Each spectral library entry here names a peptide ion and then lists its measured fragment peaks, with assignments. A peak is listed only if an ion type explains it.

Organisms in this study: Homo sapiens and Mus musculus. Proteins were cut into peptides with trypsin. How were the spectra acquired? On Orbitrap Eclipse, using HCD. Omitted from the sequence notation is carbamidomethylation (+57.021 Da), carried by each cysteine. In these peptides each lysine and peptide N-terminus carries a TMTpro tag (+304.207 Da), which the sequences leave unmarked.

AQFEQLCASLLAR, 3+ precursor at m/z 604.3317
120.081(51) "Imm-F",
158.092(5) "y1-17",
175.119(23) "y1",
201.123(5) "int(SL)",
204.080(6) "int(CA-28)",
229.129(7) "y2-17",
232.075(7) "int(CA)",
240.098(9) "int(EQ-18)",
246.156(9) "y2",
249.123(4) "int(FE-28)",
254.150(7) "int(ASL-18)",
258.109(3) "int(EQ)",
272.161(4) "int(ASL)",
274.122(4) "int(LC)",
277.118(10) "int(FE)",
301.096(9) "int(CAS-18)",
305.215(11) "tag ion",
319.107(11) "int(CAS)",
342.214(6) "y3-17",
348.257(9) "a1",
359.240(9) "y3",
376.252(49) "b1",
472.324(8) "y4",
476.315(10) "a2",
504.310(100) "b2",
559.356(29) "y5",
623.383(15) "a3",
630.393(36) "y6",
634.352(6) "b3-17",
651.378(52) "b3",
752.426(8) "a4",
772.412(3) "y7-18",
780.420(33) "b4",
790.423(68) "y7",
880.484(4) "a5",
903.507(27) "y8",
908.478(22) "b5",
1014.542(7) "y9-17",
1031.565(12) "y9"
Assignment confidence: 0.99

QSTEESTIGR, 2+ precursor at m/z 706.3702
158.092(21) "y1-17",
175.119(58) "y1",
215.114(18) "y2-17",
232.140(23) "y2",
300.119(13) "int(STE-18)",
305.214(15) "tag ion",
318.130(7) "int(STE)",
328.198(12) "y3-17",
345.225(22) "y3",
405.278(16) "a1",
433.273(37) "b1",
446.272(19) "y4",
447.172(12) "int(STEE)",
515.293(9) "y5-18",
520.306(18) "b2",
533.304(100) "y5",
603.342(10) "b3-18",
621.353(25) "b3",
644.337(11) "y6-18",
662.347(64) "y6",
697.366(13) "prec-18^2",
722.400(8) "a4",
750.395(44) "b4",
791.389(17) "y7",
879.437(38) "b5",
892.436(21) "y8",
948.459(18) "b6-18",
966.469(21) "b6",
979.469(58) "y9",
1049.506(32) "b7-18",
1067.517(21) "b7",
1220.589(8) "b9-17",
1221.584(8) "b9-17 13C"
Assignment confidence: 0.99

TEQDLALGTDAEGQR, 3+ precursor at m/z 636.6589
158.092(2) "y1-17",
175.119(9) "y1",
186.087(2) "int(GQ)",
199.071(1) "int(TD-18)",
201.087(1) "int(AE)",
217.082(1) "int(TD)",
240.098(2) "int(EQ-18)",
244.093(4) "int(QD)",
256.093(2) "int(GTD-18)",
258.108(1) "int(EQ)",
274.103(1) "int(GTD)",
286.151(1) "y2-17",
305.215(2) "tag ion",
343.173(3) "y3-17",
360.199(14) "y3",
406.262(14) "b1",
408.186(2) "y8-18^2",
489.242(5) "y4",
507.310(1) "a2",
535.305(18) "b2",
543.253(2) "y5-17",
560.279(26) "y5",
658.279(1) "y6-17",
663.363(8) "b3",
675.305(9) "y6",
760.380(2) "b4-18",
761.364(2) "b4-17",
776.353(9) "y7",
778.390(100) "b4",
815.364(8) "y8-18",
816.350(2) "y8-17",
833.374(43) "y8",
863.479(2) "a5",
891.473(14) "b5",
928.447(5) "y9-18",
934.516(2) "a6",
946.458(16) "y9",
962.510(15) "b6",
999.484(3) "y10-18",
1017.495(10) "y10"
Assignment confidence: 0.99